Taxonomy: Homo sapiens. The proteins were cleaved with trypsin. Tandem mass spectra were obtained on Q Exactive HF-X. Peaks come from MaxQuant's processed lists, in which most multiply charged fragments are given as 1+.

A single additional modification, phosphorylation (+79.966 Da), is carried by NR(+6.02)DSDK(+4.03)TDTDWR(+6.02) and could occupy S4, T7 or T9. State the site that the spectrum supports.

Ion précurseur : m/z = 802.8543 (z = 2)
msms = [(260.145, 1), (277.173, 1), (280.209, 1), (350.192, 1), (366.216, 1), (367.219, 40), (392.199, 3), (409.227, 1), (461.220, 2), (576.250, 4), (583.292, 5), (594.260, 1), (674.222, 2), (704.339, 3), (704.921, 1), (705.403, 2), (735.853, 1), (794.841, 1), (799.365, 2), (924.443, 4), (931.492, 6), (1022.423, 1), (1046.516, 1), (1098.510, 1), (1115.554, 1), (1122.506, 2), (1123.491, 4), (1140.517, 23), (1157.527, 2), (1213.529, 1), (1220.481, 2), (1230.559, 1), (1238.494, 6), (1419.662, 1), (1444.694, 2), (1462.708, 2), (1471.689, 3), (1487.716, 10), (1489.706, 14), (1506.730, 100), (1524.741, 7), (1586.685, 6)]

Assigned site S4: NR(+6.02)DS(+79.97)DK(+4.03)TDTDWR(+6.02). The observation of b5 at 674.222, y6 at 799.365 and y7 at 931.492 is consistent with S4 and inconsistent with T7. Fits S4, not T9: y4 at 583.292, b5 at 674.222 and y7 at 931.492.

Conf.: 0.99
Annotated peaks: 260.15 [b2-17], 277.17 [b2], 350.19 [y2-17], 367.22 [y2], 392.20 [b3], 461.22 [b4-98], 576.25 [b5-98], 583.29 [y4], 674.22 [b5], 799.37 [y6], 924.44 [b8-98], 931.49 [y7], 1022.42 [b8], 1046.52 [y8], 1115.55 [y9-98], 1140.52 [b10-98], 1213.53 [y9], 1220.48 [b10-18], 1230.56 [y10-98], 1238.49 [b10]